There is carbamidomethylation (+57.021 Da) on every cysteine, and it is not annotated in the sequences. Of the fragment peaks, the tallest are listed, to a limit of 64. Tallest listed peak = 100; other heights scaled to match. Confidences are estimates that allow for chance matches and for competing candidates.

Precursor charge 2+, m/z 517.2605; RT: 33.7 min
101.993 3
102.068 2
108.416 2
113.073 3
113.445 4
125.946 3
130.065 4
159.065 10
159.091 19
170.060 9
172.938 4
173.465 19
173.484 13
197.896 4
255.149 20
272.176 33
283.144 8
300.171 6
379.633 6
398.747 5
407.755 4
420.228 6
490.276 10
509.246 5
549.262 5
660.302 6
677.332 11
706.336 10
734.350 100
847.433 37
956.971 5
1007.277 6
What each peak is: 159.09 imm(W), 272.18 a2, 300.17 b2, 420.23 y3, 660.30 y5-NH3, 677.33 y5, 734.35 y6, 847.43 y7
Ranking:
1) WLGQECIK (prob. 99%)
Elemental formula: C46H72N12O13S; Calculated monoisotopic mass: 1032.5063 Da; Precursor error: +0.2 ppm; Share of listed intensity explained: 57%; Backbone bonds with an ion: 4 of 7; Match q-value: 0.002; Protein: Adenosine kinase (ado1, B6JXE2); Neutral mass: 1032.506 Da; Order taken from the database: Q4-E5, C6-K8

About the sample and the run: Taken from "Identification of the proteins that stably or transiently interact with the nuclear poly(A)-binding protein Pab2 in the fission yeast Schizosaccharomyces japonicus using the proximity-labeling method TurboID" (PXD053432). Organism: Schizosaccharomyces japonicus. The study asks which proteins stably or transiently associate with the nuclear poly(A)-binding protein Pab2 in fission yeast Schizosaccharomyces japonicus, as part of work on Pab2's role in centromeric heterochromatin. Biotinylated proteins from a strain expressing Pab2-TurboID were compared with those from the untagged parental strain. Conditions of this sample: material: vegetative cells; genotype: parental strain (untagged); treatment: no bait (parental control); extract: streptavidin enrichment of biotinylated proteins. Digestion of the proteins employed trypsin. The measurements used Orbitrap Fusion as the mass spectrometer and HCD for fragmentation.